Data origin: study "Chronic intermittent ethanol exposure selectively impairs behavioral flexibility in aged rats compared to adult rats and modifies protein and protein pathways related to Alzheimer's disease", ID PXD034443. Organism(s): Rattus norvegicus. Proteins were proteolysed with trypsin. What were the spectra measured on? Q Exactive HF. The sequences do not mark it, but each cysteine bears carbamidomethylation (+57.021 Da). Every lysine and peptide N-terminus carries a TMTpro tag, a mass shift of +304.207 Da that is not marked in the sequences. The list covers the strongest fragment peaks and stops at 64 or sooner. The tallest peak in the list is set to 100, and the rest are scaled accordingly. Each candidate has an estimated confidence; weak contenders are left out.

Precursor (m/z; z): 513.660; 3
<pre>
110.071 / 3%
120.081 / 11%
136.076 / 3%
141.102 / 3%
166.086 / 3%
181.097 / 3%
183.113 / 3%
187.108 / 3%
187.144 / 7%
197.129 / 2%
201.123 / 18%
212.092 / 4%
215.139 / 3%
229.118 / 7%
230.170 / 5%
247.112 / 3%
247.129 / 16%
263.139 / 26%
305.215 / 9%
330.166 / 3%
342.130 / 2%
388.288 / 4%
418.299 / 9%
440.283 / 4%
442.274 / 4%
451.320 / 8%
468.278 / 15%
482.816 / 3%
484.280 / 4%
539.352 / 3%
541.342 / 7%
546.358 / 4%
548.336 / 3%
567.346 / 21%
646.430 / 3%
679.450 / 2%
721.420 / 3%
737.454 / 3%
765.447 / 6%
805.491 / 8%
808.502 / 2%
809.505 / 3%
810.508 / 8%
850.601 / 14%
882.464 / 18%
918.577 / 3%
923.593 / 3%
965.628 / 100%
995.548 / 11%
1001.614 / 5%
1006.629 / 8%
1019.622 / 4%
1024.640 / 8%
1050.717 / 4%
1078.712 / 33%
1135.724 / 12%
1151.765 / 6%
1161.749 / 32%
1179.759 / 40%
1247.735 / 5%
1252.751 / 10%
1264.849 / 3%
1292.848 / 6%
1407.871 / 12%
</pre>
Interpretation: LKDITLDI
Confidence: 50%
Alternatives: LKDLTLDI (confidence 50%)
Mass alone cannot separate the I and L versions.
Observed mass: 1537.958 Da
Matched peaks for the first candidate: y2 247.129 | b1 418.299 | b2 850.601 | b3 965.628 | b4 1078.712 | b5 1179.759 | b6 1292.848 | b7 1407.871 | y2-H2O 229.118 | b5-H2O 1161.749 | a4 1050.717 | a5 1151.765 | a6 1264.849 | internal IT-CO 187.144 | internal IT-H2O 197.129 | internal IT 215.139 | internal DIT 330.166 | internal KD 548.336 | cleaved tag 305.215